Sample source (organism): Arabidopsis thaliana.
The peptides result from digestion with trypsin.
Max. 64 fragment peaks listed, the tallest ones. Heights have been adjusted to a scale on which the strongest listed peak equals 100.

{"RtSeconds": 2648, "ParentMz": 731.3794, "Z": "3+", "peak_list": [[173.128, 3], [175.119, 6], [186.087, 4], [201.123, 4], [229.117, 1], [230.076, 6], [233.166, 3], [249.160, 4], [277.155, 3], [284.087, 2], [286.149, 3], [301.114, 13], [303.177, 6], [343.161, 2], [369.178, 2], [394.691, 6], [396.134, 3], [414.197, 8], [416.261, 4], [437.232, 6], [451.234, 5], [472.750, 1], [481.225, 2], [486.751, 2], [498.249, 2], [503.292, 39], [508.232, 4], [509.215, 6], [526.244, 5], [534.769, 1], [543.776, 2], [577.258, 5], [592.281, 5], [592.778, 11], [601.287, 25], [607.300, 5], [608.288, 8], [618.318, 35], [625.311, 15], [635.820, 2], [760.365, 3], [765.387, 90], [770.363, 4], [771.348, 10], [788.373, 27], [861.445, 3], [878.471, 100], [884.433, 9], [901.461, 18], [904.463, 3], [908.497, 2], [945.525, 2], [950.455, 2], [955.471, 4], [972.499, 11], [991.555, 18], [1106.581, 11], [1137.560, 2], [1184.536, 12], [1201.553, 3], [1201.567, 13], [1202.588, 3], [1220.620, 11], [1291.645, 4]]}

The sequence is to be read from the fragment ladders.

The precursor at m/z 731.3794 with charge 3+ has a neutral mass of 2191.116 Da.

Start at 19.018 (water plus a proton) and follow the y series from the C-terminus:
y1 175.119: +156.101 = R
y2 303.177: +128.058 = Q
y3 416.261: +113.084 = L/I
y4 503.292: +87.031 = S
y5 618.318: +115.026 = D
y6 765.387: +147.069 = F
y7 878.471: +113.084 = L/I
y8 991.555: +113.084 = L/I
y9 1106.581: +115.026 = D
y10 1220.620: +114.039 = N
Interval from the last y ion to the full peptide (MH+): 971.50 = a gap that this step does not resolve

The b-ion series, read from the N-terminus, with a start of 1.007 (one proton):
b 526.244: +525.237 = a gap that this step does not resolve
b 625.311: +99.067 = V
b 788.373: +163.062 = Y
b 901.461: +113.088 = L/I
b 972.499: +71.038 = A
b 1201.567: +229.068 = a mass that would fit D + N

Result: [525.237 Da]VYLANDLLFDSLQR, incomplete where a mass is shown. Each L may be isoleucine.

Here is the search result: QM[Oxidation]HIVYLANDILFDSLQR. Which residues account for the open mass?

QM[Oxidation]HI accounts for the 525.237 gap (calc. 525.237).
Total: 2191.110 Da calculated, 2191.116 Da from the precursor.

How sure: near certain
Peaks accounted for:
173.128,internal-SL-CO
175.119,y1+
186.087,internal-AN
201.123,internal-SL
229.117,internal-DI
230.076,internal-ND
249.160,internal-YL-CO
277.155,internal-YL
286.149,y2-NH3+
301.114,internal-AND
303.177,y2+
343.161,internal-NDI
394.691,b6++
396.134,b3-NH3+
414.197,internal-LAND
416.261,y3+
451.234,b7++
486.751,b8++
498.249,a4+
503.292,y4+
508.232,b4-H2O+
509.215,b4-NH3+
526.244,b4+
534.769,b9-H2O++
543.776,b9++
592.281,b10-H2O++
592.778,b10-NH3++
601.287,b10++
607.300,b5-H2O+
608.288,b5-NH3+
618.318,y5+
625.311,b5+
765.387,y6+
770.363,b6-H2O+
771.348,b6-NH3+
788.373,b6+
861.445,y7-NH3+
878.471,y7+
884.433,b7-NH3+
901.461,b7+
908.497,b8-CH4SO+
955.471,b8-NH3+
972.499,b8+
991.555,y8+
1106.581,y9+
1137.560,b10-CH4SO+
1184.536,b10-NH3+
1201.567,b10+
1220.620,y10+